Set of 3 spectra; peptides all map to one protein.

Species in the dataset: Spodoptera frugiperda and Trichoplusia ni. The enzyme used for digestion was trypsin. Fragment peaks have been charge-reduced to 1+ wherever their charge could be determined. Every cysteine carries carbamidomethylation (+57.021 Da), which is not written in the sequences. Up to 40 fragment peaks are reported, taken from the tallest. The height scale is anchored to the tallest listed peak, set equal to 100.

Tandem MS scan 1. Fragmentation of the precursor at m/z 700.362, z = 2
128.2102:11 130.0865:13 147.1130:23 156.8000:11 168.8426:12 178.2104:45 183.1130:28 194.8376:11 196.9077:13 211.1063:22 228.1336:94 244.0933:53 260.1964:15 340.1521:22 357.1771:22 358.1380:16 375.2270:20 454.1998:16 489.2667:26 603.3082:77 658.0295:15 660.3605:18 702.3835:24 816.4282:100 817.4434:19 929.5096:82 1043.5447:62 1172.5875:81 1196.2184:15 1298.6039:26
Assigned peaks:
816.4282  y7
228.1336  b2
929.5096  y8
1172.5875  y10
603.3082  y5
1043.5447  y9
244.0933  NE internal
489.2667  y4
702.3835  y6
147.1130  y1
211.1063  b2-NH3
357.1771  b3
340.1521  b3-NH3
375.2270  y3
454.1998  b4-NH3
358.1380  NEN internal
260.1964  y2
130.0865  y1-NH3
Candidate: LNENLNVNNDLK, probability 99%

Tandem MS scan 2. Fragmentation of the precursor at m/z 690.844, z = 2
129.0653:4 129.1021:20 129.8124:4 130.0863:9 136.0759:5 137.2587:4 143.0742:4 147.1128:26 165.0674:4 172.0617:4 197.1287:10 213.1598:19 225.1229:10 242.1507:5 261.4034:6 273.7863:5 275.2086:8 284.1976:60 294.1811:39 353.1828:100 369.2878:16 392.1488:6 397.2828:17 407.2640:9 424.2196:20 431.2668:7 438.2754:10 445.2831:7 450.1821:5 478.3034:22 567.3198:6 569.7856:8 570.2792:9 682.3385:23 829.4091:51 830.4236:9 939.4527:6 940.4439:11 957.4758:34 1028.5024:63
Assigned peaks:
353.1828  b3
1028.5024  y8
829.4091  y6
957.4758  y7
147.1128  y1
682.3385  y5
424.2196  b4
129.1021  y1-H2O
940.4439  y7-NH3
225.1229  b2
197.1287  a2
438.2754  y3
570.2792  y9-NH3++
130.0863  y1-NH3
275.2086  y2
569.7856  y9-H2O++
392.1488  FDE internal
567.3198  y4
939.4527  y7-H2O
242.1507  LQ internal
136.0759  imm. Y
Candidate: [-17.0265]-QLQAQFDEYKK, probability 99%

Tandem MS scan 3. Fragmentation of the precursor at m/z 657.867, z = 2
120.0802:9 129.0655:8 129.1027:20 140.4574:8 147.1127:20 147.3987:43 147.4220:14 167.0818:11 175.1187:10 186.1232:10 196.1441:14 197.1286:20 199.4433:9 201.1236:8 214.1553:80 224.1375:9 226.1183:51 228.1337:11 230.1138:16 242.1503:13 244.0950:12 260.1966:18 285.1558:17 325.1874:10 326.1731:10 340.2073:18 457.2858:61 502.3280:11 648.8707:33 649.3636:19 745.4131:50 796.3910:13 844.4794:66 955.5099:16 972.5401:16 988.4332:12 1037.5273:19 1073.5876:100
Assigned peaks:
1073.5876  y9
214.1553  a2
844.4794  y7
745.4131  y6
648.8707  precursor-H2O++
129.1027  y1-H2O
147.1127  y1
649.3636  precursor-NH3++
1037.5273  b9-H2O
260.1966  y2
955.5099  y8-NH3
972.5401  y8
230.1138  TQ internal
242.1503  b2
796.3910  b7-NH3
244.0950  NE internal
228.1337  QV internal
502.3280  y4
325.1874  b3-H2O
326.1731  b3-NH3
224.1375  b2-H2O
Candidate: QITQVNEELIK, probability 99%

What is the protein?
CAP-Gly domain-containing linker protein 1-like isoform X1 (LOC113491690, A0A7E5V8H7, Trichoplusia ni).